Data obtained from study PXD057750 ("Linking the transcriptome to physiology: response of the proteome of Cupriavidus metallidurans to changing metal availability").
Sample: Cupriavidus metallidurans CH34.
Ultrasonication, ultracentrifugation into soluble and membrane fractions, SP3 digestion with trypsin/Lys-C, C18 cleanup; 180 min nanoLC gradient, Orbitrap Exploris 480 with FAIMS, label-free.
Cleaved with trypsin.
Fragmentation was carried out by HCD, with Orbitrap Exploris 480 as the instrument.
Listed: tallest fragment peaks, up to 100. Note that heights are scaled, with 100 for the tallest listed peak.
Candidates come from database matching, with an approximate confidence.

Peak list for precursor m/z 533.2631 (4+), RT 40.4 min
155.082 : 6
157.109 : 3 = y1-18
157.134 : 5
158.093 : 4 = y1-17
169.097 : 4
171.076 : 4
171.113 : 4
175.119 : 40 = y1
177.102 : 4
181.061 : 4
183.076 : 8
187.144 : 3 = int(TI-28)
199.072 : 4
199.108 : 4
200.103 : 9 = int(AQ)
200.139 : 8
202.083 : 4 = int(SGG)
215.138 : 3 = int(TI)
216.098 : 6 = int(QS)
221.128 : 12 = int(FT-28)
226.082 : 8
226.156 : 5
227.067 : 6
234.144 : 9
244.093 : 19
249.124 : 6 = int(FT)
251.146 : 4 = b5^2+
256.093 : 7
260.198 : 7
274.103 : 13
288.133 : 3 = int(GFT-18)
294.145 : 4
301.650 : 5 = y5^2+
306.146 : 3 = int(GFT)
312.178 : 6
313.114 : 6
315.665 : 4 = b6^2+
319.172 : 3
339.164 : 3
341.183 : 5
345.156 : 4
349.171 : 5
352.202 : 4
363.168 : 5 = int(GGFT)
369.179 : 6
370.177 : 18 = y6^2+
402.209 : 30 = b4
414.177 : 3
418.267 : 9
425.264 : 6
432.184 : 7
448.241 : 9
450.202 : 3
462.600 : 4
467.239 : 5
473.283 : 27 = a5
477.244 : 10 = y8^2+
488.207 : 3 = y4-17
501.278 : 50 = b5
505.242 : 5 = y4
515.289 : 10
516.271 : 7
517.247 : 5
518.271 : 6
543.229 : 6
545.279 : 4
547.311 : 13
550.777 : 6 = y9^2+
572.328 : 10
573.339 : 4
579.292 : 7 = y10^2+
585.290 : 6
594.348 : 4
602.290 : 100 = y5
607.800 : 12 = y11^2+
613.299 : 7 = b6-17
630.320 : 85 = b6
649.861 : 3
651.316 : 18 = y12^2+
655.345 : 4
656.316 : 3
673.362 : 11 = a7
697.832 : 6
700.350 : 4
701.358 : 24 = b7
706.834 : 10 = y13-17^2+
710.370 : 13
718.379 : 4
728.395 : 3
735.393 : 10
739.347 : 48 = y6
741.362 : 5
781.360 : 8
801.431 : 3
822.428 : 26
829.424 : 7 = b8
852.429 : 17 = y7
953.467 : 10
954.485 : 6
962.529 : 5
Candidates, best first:
#1 RTSGVEAQSGGFTIHPNTDR (confidence 99%)
Modifications: none | Elemental formula: C88H140N30O32 | Theoretical neutral mass: 2129.0250 Da | Mass error: -0.8 ppm | Explained intensity: 60% | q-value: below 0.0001 | Protein: Periplasmic or secreted protein (Rmet_2793, Q1LJL0) | Position in protein: 77-96 | Measured neutral mass: 2129.023 Da | Order taken from the database: R1-G4, N17-D19
Likely co-fragmented peptide: ENIYVVDSK (2+), giving y2 234.144, b2 244.093, y3 349.171, y4 448.241, y5 547.311, y6 710.370, b6 718.379